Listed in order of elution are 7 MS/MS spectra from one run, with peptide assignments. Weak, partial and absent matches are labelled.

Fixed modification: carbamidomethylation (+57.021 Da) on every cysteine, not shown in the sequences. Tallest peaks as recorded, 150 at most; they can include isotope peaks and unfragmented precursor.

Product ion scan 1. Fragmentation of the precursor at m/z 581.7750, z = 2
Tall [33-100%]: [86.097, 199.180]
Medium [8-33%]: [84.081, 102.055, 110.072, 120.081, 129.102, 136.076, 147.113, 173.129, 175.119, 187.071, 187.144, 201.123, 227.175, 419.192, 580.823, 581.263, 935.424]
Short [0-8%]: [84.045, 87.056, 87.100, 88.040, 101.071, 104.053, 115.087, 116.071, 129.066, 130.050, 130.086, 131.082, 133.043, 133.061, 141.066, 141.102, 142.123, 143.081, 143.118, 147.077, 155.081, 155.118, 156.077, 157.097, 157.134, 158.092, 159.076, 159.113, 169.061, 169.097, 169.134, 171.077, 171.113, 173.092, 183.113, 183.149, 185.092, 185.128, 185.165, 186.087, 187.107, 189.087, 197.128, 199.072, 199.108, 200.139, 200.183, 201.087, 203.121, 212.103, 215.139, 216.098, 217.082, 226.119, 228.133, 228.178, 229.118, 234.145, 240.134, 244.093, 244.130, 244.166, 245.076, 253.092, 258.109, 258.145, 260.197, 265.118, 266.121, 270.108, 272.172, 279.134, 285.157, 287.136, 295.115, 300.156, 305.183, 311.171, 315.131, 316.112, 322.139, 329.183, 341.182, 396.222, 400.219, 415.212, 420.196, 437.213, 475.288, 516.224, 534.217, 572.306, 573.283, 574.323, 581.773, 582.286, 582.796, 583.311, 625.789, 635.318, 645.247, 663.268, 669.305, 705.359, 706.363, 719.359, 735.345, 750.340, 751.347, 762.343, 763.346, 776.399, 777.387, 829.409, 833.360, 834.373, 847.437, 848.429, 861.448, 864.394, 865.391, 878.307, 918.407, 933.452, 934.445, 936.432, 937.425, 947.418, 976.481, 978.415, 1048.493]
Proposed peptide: ADEAAMNEALK
ID confidence: good, 90%
Modified residues: none; Backbone bonds with an ion: 7 of 10; Taxon: Giardia intestinalis
Annotation:
ion	m/z
imm(E-H2O)	84.045
imm(K-NH3)	84.081
imm(L/I)	86.097
imm(N)	87.056
imm(L/I) iso1	87.100
imm(D)	88.040
imm(E)	102.055
imm(M)	104.053
y1-H2O	129.102
y1-NH3	130.086
y1	147.113
a2	159.076
b2-H2O	169.061
b2	187.071
y2	260.197
int NEA	315.131
b3	316.112
y8-H2O++	415.212
y5	574.323
precursor++	581.773
y6	705.359
y6 iso1	706.363
y7	776.399
y8	847.437
y9	976.481

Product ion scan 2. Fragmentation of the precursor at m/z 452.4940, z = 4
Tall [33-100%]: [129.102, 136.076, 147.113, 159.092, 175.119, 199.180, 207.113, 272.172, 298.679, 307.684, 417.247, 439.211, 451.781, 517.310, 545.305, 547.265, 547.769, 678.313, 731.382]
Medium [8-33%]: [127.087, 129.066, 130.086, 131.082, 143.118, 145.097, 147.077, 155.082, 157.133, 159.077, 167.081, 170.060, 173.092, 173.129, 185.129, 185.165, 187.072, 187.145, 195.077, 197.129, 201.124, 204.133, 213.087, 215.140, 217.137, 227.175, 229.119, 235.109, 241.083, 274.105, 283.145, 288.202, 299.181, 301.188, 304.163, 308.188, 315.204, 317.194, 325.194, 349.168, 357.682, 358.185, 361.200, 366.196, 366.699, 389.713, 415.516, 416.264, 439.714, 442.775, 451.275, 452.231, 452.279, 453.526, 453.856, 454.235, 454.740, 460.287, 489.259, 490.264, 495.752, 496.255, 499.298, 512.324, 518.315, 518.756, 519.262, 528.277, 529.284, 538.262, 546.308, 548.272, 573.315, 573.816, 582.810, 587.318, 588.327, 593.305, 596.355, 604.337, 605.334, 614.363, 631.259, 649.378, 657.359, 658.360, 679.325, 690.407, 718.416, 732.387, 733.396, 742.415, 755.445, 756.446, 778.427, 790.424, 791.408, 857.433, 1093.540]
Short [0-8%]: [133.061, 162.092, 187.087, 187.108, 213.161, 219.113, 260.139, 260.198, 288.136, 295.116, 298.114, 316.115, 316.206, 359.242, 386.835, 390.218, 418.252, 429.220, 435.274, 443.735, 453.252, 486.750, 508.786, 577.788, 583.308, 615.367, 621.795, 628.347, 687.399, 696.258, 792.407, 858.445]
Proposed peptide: IRLEHEEEGVPGTAIR selected as M+1
ID confidence: firm, 99%
Modified residues: none; Backbone bonds with an ion: 12 of 15; Taxon: Giardia intestinalis
Annotation:
ion	m/z
b2-NH3++	127.087
y1	175.119
y2	288.202
y6-H2O++	298.679
y6-H2O++ iso1	299.181
y6++	307.684
y6++ iso1	308.188
int EEG	316.115
b5++	325.194
y3	359.242
b6++	389.713
b6++ iso1	390.218
b7++	454.235
b7++ iso1	454.740
y4	460.287
y5-H2O	499.298
b4	512.324
y5	517.310
y5 iso1	518.315
b8++	518.756
b8++ iso1	519.262
b9-H2O++	538.262
b9++	547.265
b9++ iso1	547.769
b9++ iso2	548.272
y6-H2O	596.355
y6	614.363
y6 iso1	615.367
b5	649.378
b6	778.427
b9	1093.540

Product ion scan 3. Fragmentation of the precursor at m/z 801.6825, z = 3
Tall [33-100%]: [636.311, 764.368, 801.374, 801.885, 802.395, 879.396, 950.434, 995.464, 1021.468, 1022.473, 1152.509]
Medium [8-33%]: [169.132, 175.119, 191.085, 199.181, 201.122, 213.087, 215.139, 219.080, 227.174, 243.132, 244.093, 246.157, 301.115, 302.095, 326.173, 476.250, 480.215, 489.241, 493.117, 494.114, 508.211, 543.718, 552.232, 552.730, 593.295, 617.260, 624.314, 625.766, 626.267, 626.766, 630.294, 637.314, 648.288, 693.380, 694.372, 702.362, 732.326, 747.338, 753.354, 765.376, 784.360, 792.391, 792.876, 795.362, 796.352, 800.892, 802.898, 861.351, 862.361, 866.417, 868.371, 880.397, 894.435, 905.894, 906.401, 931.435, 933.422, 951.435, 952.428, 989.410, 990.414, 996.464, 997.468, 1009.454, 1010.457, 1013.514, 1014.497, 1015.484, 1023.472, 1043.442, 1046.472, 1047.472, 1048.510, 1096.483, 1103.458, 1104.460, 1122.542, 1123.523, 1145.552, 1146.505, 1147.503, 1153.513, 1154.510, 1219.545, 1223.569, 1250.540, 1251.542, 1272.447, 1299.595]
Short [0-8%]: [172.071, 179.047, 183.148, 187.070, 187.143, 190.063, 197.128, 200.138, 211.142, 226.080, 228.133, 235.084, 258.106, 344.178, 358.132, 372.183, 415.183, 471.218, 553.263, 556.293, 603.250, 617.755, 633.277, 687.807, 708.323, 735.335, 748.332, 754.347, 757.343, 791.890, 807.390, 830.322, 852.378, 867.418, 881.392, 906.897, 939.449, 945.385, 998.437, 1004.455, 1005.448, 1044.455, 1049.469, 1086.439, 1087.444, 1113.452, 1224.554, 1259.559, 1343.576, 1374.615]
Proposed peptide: KQDGSTDEQNFMAADQFNEAR selected as M+1
ID confidence: firm, 99%
Modified residues: none; Backbone bonds with an ion: 14 of 20; Taxon: Giardia intestinalis
Annotation:
ion	m/z
y1	175.119
y2	246.157
int AAD	258.106
int QDG	301.115
b3	372.183
y4	489.241
b10-NH3++	543.718
b10++	552.232
b10++ iso1	552.730
b11-NH3++	617.260
b11++	625.766
b11++ iso1	626.267
b11++ iso2	626.766
y5	636.311
y5 iso1	637.314
b7	732.326
y6-NH3	747.338
y6	764.368
y6 iso1	765.376
b8	861.351
b8 iso1	862.361
y7	879.396
y7 iso1	880.397
y8	950.434
y8 iso1	951.435
b9	989.410
b9 iso1	990.414
y9-NH3	1004.455
y9	1021.468
y9 iso1	1022.473
y9 iso2	1023.472
b10-NH3	1086.439
b10-NH3 iso1	1087.444
b10	1103.458
b10 iso1	1104.460
y10	1152.509
y10 iso1	1153.513
y10 iso2	1154.510
b11	1250.540
b11 iso1	1251.542
y11	1299.595

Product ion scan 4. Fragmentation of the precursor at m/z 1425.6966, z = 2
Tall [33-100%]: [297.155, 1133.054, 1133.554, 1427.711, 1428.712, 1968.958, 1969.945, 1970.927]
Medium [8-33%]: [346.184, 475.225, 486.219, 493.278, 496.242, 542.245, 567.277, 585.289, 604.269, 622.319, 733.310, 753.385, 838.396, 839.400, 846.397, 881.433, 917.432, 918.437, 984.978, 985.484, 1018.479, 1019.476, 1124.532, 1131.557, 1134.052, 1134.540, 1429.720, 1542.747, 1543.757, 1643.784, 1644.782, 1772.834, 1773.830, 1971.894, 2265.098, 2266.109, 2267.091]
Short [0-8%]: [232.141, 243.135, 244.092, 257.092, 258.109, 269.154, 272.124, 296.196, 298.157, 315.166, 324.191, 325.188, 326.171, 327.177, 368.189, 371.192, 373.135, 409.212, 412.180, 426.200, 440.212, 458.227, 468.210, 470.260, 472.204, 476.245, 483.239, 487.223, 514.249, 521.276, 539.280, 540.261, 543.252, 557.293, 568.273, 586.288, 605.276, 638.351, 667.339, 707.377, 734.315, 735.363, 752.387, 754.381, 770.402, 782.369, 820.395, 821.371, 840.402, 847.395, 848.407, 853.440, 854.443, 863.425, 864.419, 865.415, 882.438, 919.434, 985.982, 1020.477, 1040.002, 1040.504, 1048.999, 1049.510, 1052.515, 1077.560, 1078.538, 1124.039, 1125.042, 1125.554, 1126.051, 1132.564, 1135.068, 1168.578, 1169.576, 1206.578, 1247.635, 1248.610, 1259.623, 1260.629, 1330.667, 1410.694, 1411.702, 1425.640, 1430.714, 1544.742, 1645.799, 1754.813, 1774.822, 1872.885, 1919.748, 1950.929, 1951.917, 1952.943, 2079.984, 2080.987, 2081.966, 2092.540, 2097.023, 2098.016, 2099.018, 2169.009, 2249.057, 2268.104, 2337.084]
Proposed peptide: ELVDGAPAQPVETDPAQLTALEEENGR selected as M+1
ID confidence: firm, 99%
Modified residues: none; Backbone bonds with an ion: 20 of 26; Taxon: Giardia intestinalis
Annotation:
ion	m/z
y2	232.141
b2	243.135
int EN	244.092
int VDG	272.124
int PAQ	297.155
int PAQ iso1	298.157
b3-H2O	324.191
int QPV	325.188
int PVE	326.171
y3	346.184
int EEN	373.135
int DPAQ	412.180
y4	475.225
int PAQPV	493.278
b5-H2O	496.242
b5	514.249
int PVETD	542.245
int PVETD iso1	543.252
a6	557.293
b6-H2O	567.277
b6	585.289
b6 iso1	586.288
y5	604.269
y5 iso1	605.276
int PAQPVE	622.319
y6	733.310
y6 iso1	734.315
b8-H2O	735.363
b8	753.385
b8 iso1	754.381
y7	846.397
y7 iso1	847.395
a9	853.440
a9 iso1	854.443
b9-H2O	863.425
b9	881.433
b9 iso1	882.438
y8	917.432
y8 iso1	918.437
y8 iso2	919.434
y18++	984.978
y18++ iso1	985.484
y18++ iso2	985.982
y9	1018.479
y9 iso1	1019.476
y9 iso2	1020.477
y19-H2O++	1040.002
y19-H2O++ iso1	1040.504
y19++	1048.999
y19++ iso1	1049.510
b11	1077.560
y21-H2O++	1124.039
y21-NH3++	1124.532
y21-NH3++ iso1	1125.042
y10	1131.557
y10 iso1	1132.564
y21++	1133.054
y21++ iso1	1133.554
y21++ iso2	1134.052
y22++	1168.578
y11	1259.623
y11 iso1	1260.629
y12	1330.667
y13-NH3	1410.694
y13-NH3 iso1	1411.702
y13	1427.711
y13 iso1	1428.712
y13 iso2	1429.720
y13 iso3	1430.714
y14	1542.747
y14 iso1	1543.757
y15	1643.784
y15 iso1	1644.782
y15 iso2	1645.799
y16-H2O	1754.813
y16	1772.834
y16 iso1	1773.830
y16 iso2	1774.822
y18-H2O	1950.929
y18-H2O iso1	1951.917
y18	1968.958
y19-NH3	2079.984
y19-NH3 iso1	2080.987
y19	2097.023
y19 iso1	2098.016
y19 iso2	2099.018
y21	2265.098
y21 iso1	2266.109

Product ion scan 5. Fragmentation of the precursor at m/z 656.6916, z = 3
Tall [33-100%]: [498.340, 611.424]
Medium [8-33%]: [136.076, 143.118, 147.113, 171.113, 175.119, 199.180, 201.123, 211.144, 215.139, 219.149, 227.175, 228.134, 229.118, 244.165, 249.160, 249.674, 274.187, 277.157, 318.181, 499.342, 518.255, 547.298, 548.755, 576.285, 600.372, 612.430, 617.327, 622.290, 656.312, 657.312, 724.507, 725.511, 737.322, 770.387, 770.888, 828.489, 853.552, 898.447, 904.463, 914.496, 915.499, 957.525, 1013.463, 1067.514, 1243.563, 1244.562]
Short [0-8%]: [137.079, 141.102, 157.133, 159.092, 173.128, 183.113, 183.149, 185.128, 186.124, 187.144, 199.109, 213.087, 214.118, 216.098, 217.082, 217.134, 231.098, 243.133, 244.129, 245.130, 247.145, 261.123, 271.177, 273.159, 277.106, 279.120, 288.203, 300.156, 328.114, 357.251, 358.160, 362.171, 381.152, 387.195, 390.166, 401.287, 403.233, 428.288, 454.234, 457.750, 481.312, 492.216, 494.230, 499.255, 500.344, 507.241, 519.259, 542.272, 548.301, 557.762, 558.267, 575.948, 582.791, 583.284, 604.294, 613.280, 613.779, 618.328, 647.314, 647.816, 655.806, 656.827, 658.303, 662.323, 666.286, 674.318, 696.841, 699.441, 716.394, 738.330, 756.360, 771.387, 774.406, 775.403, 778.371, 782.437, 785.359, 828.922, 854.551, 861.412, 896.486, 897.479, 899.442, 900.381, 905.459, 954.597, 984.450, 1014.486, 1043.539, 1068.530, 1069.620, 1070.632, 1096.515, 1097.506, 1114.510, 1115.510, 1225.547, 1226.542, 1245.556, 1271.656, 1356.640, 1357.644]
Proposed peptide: IYAGHDLQDTELLPLLR selected as M+1
ID confidence: firm, 99%
Modified residues: none; Backbone bonds with an ion: 12 of 16; Taxon: Giardia intestinalis
Annotation:
ion	m/z
imm(Y)	136.076
imm(Y) iso1	137.079
y1	175.119
int LP-CO	183.149
int LL-CO	199.180
int DL-CO	201.123
int LP	211.144
int TE-H2O	213.087
int EL-CO	215.139
int DT	217.082
int LL	227.175
int DL	229.118
int TE	231.098
int EL	243.133
a2	249.160
y4++	249.674
y2-NH3	271.177
b2	277.157
y2	288.203
int AGHD	381.152
y3	401.287
y4-NH3	481.312
y4	498.340
y4 iso1	499.342
y4 iso2	500.344
b9++	507.241
b5	542.272
b10-H2O++	548.755
b10++	557.762
b10++ iso1	558.267
y5	611.424
y5 iso1	612.430
b11-H2O++	613.280
b11-H2O++ iso1	613.779
b11++	622.290
y6	724.507
y6 iso1	725.511
b7	770.387
b7 iso1	771.387
y7	853.552
y7 iso1	854.551
b8	898.447
y8	954.597
b9	1013.463
y9	1069.620
y9 iso1	1070.632
b10-H2O	1096.515
b10	1114.510
b10 iso1	1115.510
b11-H2O	1225.547
b11-NH3	1226.542
b11	1243.563
b11 iso1	1244.562
b11 iso2	1245.556
b12	1356.640
b12 iso1	1357.644

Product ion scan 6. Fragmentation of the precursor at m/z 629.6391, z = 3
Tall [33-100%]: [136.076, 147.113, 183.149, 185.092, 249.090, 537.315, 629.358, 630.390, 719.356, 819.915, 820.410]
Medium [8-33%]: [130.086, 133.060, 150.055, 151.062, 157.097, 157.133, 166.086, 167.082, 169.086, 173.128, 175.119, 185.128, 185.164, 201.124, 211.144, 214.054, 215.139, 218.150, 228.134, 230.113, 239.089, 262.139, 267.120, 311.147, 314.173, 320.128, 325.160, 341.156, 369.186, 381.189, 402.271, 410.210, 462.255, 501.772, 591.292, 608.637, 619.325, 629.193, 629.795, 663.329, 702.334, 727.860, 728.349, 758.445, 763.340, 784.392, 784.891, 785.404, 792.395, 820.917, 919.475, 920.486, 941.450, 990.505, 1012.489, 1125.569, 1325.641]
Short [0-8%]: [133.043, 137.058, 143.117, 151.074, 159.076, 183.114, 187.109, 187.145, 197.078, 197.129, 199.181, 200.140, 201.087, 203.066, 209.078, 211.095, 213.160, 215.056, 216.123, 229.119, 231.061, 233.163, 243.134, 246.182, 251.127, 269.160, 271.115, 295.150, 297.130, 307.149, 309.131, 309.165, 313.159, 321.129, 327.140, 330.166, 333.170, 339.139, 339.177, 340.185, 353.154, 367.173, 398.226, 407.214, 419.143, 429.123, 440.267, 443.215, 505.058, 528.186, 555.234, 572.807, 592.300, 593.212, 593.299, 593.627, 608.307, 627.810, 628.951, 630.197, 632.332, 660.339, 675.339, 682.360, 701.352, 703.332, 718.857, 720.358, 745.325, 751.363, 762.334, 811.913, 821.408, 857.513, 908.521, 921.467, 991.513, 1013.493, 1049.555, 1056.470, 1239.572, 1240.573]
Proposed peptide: unidentified

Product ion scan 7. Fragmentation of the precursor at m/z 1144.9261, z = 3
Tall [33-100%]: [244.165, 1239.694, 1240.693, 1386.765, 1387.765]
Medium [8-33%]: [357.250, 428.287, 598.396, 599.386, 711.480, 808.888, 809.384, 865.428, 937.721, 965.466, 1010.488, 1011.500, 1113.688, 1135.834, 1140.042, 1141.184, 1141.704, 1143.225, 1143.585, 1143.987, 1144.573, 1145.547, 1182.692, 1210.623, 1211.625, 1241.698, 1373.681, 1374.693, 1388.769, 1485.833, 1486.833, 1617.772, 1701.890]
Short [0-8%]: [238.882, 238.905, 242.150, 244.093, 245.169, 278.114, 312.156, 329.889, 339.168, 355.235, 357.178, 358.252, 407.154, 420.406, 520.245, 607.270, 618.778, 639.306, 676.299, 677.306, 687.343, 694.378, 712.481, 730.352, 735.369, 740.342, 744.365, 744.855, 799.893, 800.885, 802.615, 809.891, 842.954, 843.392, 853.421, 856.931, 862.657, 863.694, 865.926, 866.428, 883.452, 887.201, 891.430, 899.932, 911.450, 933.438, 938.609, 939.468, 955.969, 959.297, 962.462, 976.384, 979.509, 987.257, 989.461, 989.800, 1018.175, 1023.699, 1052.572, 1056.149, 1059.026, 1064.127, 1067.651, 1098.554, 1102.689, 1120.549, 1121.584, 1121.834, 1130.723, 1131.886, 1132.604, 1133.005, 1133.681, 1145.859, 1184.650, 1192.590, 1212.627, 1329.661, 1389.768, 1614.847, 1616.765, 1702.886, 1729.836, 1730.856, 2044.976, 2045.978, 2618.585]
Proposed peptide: ASGPGYQHLVSLYNELSEVFGDENILGLAIPK selected as M+2
ID confidence: firm, 99%
Modified residues: none; Backbone bonds with an ion: 19 of 31; Taxon: Giardia intestinalis
Annotation:
ion	m/z
int GLA	242.150
int NE	244.093
y2	244.165
y2 iso1	245.169
int YN	278.114
int NEL-H2O	339.168
int LGLA	355.235
int NEL	357.178
y3	357.250
y3 iso1	358.252
int YNE	407.154
y4	428.287
y6	598.396
b13++	687.343
y7	711.480
y7 iso1	712.481
b14-H2O++	735.369
b14++	744.365
b15-H2O++	799.893
b15++	808.888
b15++ iso1	809.384
b15++ iso2	809.891
y16-NH3++	842.954
b16-NH3++	856.931
b16++	865.428
b16++ iso1	865.926
b16++ iso2	866.428
b17-H2O++	899.932
b9	911.450
y9	938.609
b10	1010.488
y10	1067.651
y11	1182.692
b12-H2O	1192.590
b12	1210.623
b12 iso1	1211.625
b12 iso2	1212.627
y12	1239.694
y12 iso1	1240.693
y12 iso2	1241.698
b13	1373.681
b13 iso1	1374.693
y13	1386.765
y13 iso1	1387.765
y13 iso2	1388.769
y13 iso3	1389.768
y14	1485.833
y14 iso1	1486.833
y15	1614.847
b15	1616.765
b15 iso1	1617.772
y16	1701.890
y16 iso1	1702.886
b16	1729.836
b19	2044.976
b19 iso1	2045.978

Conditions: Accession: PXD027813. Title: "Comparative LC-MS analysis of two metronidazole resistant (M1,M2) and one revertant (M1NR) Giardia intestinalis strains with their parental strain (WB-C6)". The sample was taken from Giardia lamblia ATCC 50803. Conditions of this sample: material: trophozoite cells; medium: TYI-S-33; strain: WB-C6; genotype: parental, metronidazole sensitive. For digestion, trypsin was used. The spectra come from Q Exactive Plus, and fragmentation was by HCD.